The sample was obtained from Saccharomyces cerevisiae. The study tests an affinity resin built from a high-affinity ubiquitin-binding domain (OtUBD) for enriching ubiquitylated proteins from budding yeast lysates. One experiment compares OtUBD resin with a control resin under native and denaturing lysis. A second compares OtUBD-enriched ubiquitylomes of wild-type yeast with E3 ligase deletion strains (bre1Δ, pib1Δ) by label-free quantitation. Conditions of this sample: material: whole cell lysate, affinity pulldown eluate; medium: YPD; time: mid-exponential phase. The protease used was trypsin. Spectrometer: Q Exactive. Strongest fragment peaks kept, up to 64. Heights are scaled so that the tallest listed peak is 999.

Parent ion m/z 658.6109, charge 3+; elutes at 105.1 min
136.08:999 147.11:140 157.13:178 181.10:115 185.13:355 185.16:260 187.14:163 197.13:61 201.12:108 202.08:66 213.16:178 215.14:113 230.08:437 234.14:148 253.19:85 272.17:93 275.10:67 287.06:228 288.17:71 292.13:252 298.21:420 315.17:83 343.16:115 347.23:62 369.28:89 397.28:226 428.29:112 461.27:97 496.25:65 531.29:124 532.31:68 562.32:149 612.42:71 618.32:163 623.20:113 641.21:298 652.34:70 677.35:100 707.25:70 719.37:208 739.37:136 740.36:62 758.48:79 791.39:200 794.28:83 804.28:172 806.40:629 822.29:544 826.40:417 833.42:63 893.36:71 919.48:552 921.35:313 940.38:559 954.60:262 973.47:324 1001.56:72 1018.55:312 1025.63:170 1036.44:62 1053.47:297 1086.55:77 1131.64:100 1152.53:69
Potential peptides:
  HC[Methylthio]PSSTYVIC[Methylthio]NDTNLSK: 0.99
Calculated mass: 1972.8151 Da; Intensity explained: 34%; Bonds covered: 11 of 16; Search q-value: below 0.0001; From protein: Pentafunctional AROM polypeptide (ARO1, P08566); Measured neutral mass: 1972.811 Da
Peak labels: 136.08 = Imm-Y; 147.11 = y1; 234.14 = y2; 287.06 = b2; 315.17 = internal NLS; 347.23 = y3; 461.27 = y4; 562.32 = y5; 641.21 = b6-18; 677.35 = y6; 791.39 = y7; 804.28 = b7-18; 822.29 = b7; 940.38 = y8; 1036.44 = y9-17; 1053.47 = y9; 1152.53 = y10